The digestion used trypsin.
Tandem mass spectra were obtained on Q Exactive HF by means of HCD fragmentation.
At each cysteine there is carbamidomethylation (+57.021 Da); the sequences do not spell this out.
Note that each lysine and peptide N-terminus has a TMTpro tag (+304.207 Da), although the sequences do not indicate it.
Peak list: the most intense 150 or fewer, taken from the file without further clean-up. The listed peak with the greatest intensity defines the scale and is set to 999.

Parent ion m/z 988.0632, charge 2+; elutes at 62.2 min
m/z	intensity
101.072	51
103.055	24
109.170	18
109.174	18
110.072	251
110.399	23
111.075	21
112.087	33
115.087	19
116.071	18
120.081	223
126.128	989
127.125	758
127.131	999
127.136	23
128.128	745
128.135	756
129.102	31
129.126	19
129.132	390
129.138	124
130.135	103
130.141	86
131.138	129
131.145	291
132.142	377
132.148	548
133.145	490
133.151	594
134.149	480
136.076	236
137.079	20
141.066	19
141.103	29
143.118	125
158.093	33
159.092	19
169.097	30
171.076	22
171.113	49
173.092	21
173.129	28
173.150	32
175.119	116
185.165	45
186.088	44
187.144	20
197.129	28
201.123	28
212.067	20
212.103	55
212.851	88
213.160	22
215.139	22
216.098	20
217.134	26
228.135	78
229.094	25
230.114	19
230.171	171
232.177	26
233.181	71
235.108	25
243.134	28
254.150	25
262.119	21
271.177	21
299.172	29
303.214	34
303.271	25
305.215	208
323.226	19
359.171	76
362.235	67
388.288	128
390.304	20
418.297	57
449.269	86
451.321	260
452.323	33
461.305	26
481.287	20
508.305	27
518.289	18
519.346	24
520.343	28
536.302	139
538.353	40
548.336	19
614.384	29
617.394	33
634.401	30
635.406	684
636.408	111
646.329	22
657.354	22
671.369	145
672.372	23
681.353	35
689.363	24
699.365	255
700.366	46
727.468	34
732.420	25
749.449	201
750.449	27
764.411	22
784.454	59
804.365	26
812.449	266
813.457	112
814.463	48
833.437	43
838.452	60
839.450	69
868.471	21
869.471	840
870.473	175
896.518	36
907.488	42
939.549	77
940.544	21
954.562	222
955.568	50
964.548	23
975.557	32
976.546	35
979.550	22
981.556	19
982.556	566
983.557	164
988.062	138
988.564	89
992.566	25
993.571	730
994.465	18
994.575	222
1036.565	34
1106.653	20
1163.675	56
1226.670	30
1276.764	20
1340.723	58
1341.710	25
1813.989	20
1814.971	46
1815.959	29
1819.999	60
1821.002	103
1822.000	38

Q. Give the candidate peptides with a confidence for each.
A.
  GSSYLGIPFNPSK | 0.99

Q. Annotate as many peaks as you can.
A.
ion	m/z
y1	451.321
y2	538.353
y3	635.406
y4	749.449
y5	896.518
y6	993.571
y7	1106.653
y8	1163.675
y9	1276.764
b1	362.235
b2	449.269
b3	536.302
b4	699.365
b5	812.449
b6	869.471
b7	982.556
b9	1226.670
b10	1340.723
y2-18	520.343
y3-18	617.394
y4-17	732.420
y6-18	975.557
y6-17	976.546
b3-18	518.289
b4-18	681.353
b7-18	964.548
a3	508.305
a4	671.369
a5	784.454
a7	954.562
p-17^2	979.550
p^2	988.062
internal LG-28	143.118
internal LG	171.113
internal NP	212.103
internal FN	262.119
internal PFN	359.171
F immonium	120.081
Y immonium	136.076
tag ion	305.215
tag reporter	126.128
tag reporter	127.125
tag reporter	127.131
tag reporter	127.136
tag reporter	128.128
tag reporter	128.135
tag reporter	129.126
tag reporter	129.132
tag reporter	129.138
tag reporter	130.135
tag reporter	130.141
tag reporter	131.138
tag reporter	131.145
tag reporter	132.142
tag reporter	132.148
tag reporter	133.145
tag reporter	133.151
tag reporter	134.149
Y immonium 13C	137.079
y1 13C	452.323
y3 13C	636.408
a4 13C	672.372
b4 13C	700.366
y4 13C	750.449
b5 13C	813.457
b5 13C2	814.463
b6 13C	870.473
a7 13C	955.568
b7 13C	983.557
p^2 13C	988.564
y6 13C	994.575